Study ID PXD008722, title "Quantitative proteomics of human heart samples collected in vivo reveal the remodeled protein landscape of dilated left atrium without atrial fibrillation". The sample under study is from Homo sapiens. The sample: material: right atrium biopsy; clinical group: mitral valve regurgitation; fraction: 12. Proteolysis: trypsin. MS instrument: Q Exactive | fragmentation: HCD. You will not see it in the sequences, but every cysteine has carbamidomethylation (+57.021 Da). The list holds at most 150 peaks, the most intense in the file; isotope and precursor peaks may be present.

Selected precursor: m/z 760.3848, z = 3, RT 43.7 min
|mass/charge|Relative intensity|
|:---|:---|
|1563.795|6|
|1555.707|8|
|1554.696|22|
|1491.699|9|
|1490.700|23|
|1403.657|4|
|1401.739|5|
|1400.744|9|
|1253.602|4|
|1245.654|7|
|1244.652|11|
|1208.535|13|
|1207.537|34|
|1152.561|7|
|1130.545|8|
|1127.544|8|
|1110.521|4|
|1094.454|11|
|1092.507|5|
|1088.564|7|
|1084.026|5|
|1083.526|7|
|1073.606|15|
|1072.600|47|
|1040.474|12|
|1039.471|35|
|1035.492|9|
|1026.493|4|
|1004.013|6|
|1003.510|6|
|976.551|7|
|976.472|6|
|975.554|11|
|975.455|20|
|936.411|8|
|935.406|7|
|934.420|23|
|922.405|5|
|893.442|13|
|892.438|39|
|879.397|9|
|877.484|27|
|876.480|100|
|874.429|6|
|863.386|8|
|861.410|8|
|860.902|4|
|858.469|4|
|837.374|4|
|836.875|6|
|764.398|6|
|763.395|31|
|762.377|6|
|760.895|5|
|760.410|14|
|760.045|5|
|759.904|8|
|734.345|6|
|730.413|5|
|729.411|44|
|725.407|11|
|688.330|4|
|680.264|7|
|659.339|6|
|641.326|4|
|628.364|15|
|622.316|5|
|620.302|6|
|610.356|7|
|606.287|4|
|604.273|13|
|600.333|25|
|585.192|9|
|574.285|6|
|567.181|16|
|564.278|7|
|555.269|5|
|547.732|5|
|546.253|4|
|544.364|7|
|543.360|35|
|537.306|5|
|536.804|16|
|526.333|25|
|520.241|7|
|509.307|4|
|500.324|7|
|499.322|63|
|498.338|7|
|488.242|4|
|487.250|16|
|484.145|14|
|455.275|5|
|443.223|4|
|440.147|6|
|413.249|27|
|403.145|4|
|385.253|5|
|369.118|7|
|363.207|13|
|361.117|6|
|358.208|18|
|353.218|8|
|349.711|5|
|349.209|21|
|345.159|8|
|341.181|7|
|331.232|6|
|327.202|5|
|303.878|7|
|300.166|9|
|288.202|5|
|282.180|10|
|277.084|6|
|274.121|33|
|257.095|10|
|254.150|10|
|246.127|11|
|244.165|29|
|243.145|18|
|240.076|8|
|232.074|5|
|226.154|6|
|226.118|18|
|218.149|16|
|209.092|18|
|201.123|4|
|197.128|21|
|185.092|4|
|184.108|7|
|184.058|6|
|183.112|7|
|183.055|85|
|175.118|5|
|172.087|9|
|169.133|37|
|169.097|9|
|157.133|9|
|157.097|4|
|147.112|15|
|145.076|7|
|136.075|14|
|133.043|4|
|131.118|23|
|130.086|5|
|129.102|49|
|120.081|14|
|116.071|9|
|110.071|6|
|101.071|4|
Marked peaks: y1+ = 147.112 | y2+ = 218.149 | y3+ = 331.232 | y5+ = 499.322 | y6+ = 628.364 | y7+ = 729.411 | y8+ = 876.480 | y9+ = 975.554 | y10+ = 1072.600 | y10++ = 536.804 | y12+ = 1244.652 | y14+ = 1400.744 | y15+ = 1563.795 | y19++ = 1003.510 | y20++ = 1083.526 | b2+ = 274.121 | b3+ = 345.159 | b7+ = 879.397 | b9+ = 1035.492 | b10+ = 1092.507 | b11+ = 1207.537 | b11++ = 604.273 | b13+ = 1403.657 | y1-H2O+ = 129.102 | y1-NH3+ = 130.086 | y2-NH3+ = 201.123 | y6-H2O+ = 610.356 | y8-H2O+ = 858.469 | a2+ = 246.127 | PAI internal = 282.180 | PAIA internal = 353.218 | CAE internal = 361.117 | AENK internal = 443.223 | PVFTE internal = 574.285 | F immonium = 120.081 | C(cam) immonium = 133.043 | Y immonium = 136.075 | y5+ 13C = 500.324 | y10++ 13C = 537.306 | y7+ 13C = 730.413 | y8+ 13C = 877.484 | y9+ 13C = 976.551 | y19++ 13C = 1004.013 | y10+ 13C = 1073.606 | y20++ 13C = 1084.026 | b11+ 13C = 1208.535 | y12+ 13C = 1245.654 | y14+ 13C = 1401.739
Top hit: ICAENKYGVGDPVFTEPAIAK
ID confidence: near certain, 99%
Alternative assignments: n/a
Mods: only the fixed ones
Calculated monoisotopic mass: 2278.1304 Da
Mass error: +1.0 ppm
Matched intensity: 39%
Protein: Titin (TTN, Q8WZ42)
Taxon: Homo sapiens